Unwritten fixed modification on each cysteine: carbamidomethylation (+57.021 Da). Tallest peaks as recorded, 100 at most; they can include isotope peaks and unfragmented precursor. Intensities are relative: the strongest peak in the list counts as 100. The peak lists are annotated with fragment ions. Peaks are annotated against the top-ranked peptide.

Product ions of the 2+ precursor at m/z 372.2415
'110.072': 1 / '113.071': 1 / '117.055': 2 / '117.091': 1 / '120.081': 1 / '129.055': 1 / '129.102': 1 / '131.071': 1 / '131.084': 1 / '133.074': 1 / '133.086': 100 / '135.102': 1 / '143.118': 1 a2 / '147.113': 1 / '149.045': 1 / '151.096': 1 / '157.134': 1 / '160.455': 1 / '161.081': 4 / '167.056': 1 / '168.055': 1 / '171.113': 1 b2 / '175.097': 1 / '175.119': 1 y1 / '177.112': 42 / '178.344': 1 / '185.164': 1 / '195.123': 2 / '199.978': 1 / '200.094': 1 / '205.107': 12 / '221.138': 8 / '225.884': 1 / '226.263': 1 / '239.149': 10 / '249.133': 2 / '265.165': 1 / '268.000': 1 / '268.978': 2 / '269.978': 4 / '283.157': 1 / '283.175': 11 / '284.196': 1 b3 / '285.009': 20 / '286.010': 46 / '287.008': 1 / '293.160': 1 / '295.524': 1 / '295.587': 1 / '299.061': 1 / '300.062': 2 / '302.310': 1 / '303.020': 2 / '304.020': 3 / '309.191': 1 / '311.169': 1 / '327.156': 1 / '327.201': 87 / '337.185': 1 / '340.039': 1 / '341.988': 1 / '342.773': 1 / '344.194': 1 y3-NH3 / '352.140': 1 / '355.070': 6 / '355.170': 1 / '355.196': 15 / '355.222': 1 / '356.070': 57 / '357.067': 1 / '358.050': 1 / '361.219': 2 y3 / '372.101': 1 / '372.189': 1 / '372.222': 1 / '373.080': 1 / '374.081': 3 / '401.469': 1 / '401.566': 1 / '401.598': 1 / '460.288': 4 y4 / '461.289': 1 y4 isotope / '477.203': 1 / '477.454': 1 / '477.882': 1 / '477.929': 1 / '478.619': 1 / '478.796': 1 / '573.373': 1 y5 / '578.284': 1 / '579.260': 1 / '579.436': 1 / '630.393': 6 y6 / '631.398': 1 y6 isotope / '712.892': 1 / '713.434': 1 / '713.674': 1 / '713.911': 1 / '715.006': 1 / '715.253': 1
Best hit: LGIVSVR - 90%
Modified residues: none
Monoisotopic mass: 742.4701 Da
Error: -2.3 ppm
Explained intensity: 4%
Bond coverage: 5 of 6
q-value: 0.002
Source protein: Nucleolar protein 58 (A0A0F7SHJ1)
Location: 415-421
Protein's organism: Phaffia rhodozyma
Residues the ladder does not order: S5-V6

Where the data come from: This sample is of Phaffia rhodozyma origin. The sample: strain: CBS 6938; genotype: wild type; material: cells; time: 12 h culture; extract: K-ε-GG ubiquitin remnant peptide enrichment. The protease used was trypsin. Fragmentation was carried out by HCD, with Q Exactive HF-X as the instrument.